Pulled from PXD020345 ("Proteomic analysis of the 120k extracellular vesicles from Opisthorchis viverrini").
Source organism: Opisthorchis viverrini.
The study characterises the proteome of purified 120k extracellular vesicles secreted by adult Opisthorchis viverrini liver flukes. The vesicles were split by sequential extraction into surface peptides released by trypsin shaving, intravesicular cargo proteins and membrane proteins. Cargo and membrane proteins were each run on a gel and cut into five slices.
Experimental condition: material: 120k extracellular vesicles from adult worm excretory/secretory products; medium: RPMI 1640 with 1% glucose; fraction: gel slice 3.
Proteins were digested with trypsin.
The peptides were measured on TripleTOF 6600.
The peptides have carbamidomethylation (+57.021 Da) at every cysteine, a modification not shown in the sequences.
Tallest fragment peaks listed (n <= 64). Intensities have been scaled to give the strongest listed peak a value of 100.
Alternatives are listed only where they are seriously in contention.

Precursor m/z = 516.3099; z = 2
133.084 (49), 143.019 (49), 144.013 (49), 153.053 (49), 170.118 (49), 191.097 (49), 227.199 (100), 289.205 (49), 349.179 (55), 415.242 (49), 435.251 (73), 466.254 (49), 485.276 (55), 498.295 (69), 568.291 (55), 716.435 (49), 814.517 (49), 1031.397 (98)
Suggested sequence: unassigned
Observed mass: 1030.605 Da